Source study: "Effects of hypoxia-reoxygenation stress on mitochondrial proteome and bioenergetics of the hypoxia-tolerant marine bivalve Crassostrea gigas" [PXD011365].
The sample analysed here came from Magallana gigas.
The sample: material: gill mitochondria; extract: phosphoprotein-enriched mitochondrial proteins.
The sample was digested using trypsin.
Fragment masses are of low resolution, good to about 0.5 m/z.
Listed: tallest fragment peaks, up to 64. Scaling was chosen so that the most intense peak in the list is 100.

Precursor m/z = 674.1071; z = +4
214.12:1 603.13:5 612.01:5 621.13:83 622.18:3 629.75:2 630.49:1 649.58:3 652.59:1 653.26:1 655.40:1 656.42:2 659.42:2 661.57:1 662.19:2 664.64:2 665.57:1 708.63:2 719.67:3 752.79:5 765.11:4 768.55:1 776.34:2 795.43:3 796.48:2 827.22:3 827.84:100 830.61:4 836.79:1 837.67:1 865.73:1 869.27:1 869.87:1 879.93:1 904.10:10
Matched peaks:
  612.01 y10^2
  795.43 y22^3
  827.84 y23^3 or y14-H2O^2
Possible peptides: {"VNPGAVEALAVHPTDPDKFLIGYNR": "very strong"}
PTMs: none
Elemental formula: C122H189N33O36
Monoisotopic mass: 2692.3973 Da
Explained intensity: 41%
Cleavages seen: 2 of 24
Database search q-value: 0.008
Residues the ladder does not order: V1-P3, G4-D15, P16-R25